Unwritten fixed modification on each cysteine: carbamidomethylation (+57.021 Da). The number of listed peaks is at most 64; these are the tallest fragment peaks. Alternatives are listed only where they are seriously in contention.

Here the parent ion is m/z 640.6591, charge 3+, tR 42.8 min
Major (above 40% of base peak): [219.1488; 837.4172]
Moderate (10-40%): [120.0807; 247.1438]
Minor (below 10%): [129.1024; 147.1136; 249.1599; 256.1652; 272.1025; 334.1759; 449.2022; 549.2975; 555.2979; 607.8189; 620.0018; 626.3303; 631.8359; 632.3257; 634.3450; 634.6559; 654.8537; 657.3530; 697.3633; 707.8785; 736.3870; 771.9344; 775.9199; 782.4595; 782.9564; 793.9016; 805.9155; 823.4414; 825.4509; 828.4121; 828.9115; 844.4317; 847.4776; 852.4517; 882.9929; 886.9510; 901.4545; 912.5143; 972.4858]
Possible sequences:
#1 FVSDGTVNKAGFAANFFK (confidence 0.99)
Mods: none; Elemental formula: C90H130N22O25; Calculated monoisotopic mass: 1918.9577 Da; Intensity explained: 83%; Observed mass: 1918.955 Da; Order not fixed by the main ion series: N8-K9, N15-F17
Matched peaks:
120.08,immonium F
129.10,y1-H2O+
147.11,y1+
219.15,a2+
247.14,b2+
334.18,b3+
449.20,b4+
555.30,y4+
607.82,y11++
626.33,y5+
634.66,prec-H2O+++
657.35,y12++
697.36,y6+
707.88,y13++
736.39,y14++
793.90,y15++
828.41,y16-H2O++
828.91,y16-NH3++
837.42,y16++
844.43,y7+
886.95,y17++
901.45,y8+
972.49,y9+

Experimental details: Conditions of this sample: run type: standard. How were the ions fragmented? By HCD. Material: synthetic peptides.